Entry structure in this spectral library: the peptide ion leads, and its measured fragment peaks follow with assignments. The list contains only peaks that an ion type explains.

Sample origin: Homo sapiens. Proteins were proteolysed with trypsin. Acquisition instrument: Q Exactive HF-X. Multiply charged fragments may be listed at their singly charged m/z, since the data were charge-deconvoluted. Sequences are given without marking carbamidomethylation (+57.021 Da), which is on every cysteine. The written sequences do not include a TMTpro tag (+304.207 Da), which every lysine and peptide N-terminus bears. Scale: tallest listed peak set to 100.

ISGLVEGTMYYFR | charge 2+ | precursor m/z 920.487
112.087 7 imm. R-17
120.081 10 imm. F
136.076 31 imm. Y
158.092 11 y1-17
175.119 61 y1
229.118 5 int VE
258.145 9 int SGL
283.144 10 int YF-28
295.111 5 int MY
299.139 5 int YY-28
305.161 21 y2-17
305.214 41 cleaved tag
311.138 5 int YF
322.187 9 y2
327.134 4 int YY
357.213 5 int SGLV
390.303 45 a1
418.298 57 b1
453.180 3 int GTMY
458.173 4 int MYY
468.224 13 y3-17
485.251 13 y3
505.330 13 b2
562.352 20 b3
631.287 6 y4-17
647.442 12 a4
648.313 14 y4
675.436 39 b4
774.504 42 b5
779.355 13 y5
880.399 7 y6
903.549 15 b6
937.424 100 y7
960.570 5 b7
1043.607 11 b8-18
1061.615 16 b8
1066.466 19 y8
1165.535 22 y9
1174.648 7 b9-18
1192.657 10 b9
1278.620 12 y10
1335.641 29 y11
1355.719 4 b10
1404.660 4 y12-18
1422.672 89 y12
1839.963 85 prec
How sure: 99%

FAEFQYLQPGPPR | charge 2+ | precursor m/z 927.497
112.087 4 imm. R-17
120.081 11 imm. F
136.076 15 imm. Y
157.108 2 y1-18
175.119 12 y1
252.134 5 int PGP
255.145 8 y2-17
272.172 3 y2
305.214 24 cleaved tag
349.188 2 int PGPP
351.214 2 y3-18
352.198 31 y3-17
369.225 10 y3
409.219 9 y4-17
424.288 19 a1
426.246 4 y4
452.284 28 b1
506.273 26 y5-17
523.298 45 y5
523.322 6 b2
624.369 5 a3
634.331 6 y6-17
651.357 8 y6
652.364 27 b3
764.442 10 y7
771.436 2 a4
799.432 12 b4
1038.532 2 y9-17
1055.563 11 y9
1062.560 5 a6
1090.555 18 b6
1202.634 42 y10
1402.712 31 y12
1853.985 100 prec
How sure: 99%

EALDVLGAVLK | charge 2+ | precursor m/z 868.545
171.113 1 int LG
228.134 3 int GAV
242.150 2 int LGA
300.155 3 int ALD
305.214 18 cleaved tag
328.187 1 int LDV
341.219 3 int VLGA
385.208 1 int DVLG
399.224 3 int ALDV
406.262 8 a1
434.258 43 b1
451.321 55 y1
477.300 5 a2
505.295 31 b2
564.405 41 y2
590.384 6 a3
618.379 21 b3
663.474 18 y3
715.395 1 b4-18
733.406 100 b4
734.510 10 y4
791.532 31 y5
804.480 7 a5
832.475 47 b5
904.616 17 y6
917.564 3 a6
927.546 1 b6-18
945.559 29 b6
984.568 1 b7-18
1002.580 26 b7
1003.684 10 y7
1045.623 4 a8
1073.617 28 b8
1118.713 6 y8
1144.692 2 a9
1172.686 17 b9
1231.795 3 y9
1285.771 6 b10
1302.830 4 y10
1736.084 29 prec
How sure: 99%